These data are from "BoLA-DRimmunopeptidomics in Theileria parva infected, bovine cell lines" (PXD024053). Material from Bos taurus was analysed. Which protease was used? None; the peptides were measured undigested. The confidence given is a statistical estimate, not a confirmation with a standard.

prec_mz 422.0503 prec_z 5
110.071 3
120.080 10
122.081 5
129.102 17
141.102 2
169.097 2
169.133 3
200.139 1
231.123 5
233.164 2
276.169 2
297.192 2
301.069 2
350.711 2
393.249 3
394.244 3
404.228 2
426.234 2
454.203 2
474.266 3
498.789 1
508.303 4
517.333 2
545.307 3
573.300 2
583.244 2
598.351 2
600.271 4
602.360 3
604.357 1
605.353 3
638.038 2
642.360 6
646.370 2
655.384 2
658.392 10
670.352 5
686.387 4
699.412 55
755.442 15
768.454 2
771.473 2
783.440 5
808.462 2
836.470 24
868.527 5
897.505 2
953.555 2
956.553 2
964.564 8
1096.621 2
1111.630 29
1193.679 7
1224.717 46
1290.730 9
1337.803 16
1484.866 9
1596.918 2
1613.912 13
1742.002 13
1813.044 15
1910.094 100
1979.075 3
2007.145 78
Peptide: VPPAKEFLLFKHPKRTPT
How sure: 0.99
Modifications: none | Mass error: +0.1 ppm | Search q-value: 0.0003 | Measured neutral mass: 2105.215 Da | Stretches of unproven order: R15-T18
Explained peaks: y4 474.266 | y5 +K 602.360 | y6 +P 699.412 | y7 +H 836.470 | y8 +K 964.564 | y9 +F 1111.630 | y10 +L 1224.717 | y11 +L 1337.803 | y12 +F 1484.866 | y13 +E 1613.912 | y14 +K 1742.002 | y15 +A 1813.044 | y16 +P 1910.094 | y17 +P 2007.145 | b3-H2O 276.169 | b14-NH3^2+ 808.462 | a2 169.133 | PA-CO internal 141.102 | PA internal 169.097 | AK internal 200.139 | PAK internal 297.192 | PPAK internal 394.244 | PAKE internal 426.234 | PAKEF internal 573.300 | PPAKEF internal 670.352 | PAKEFL internal 686.387 | imm H 110.071 | imm F 120.080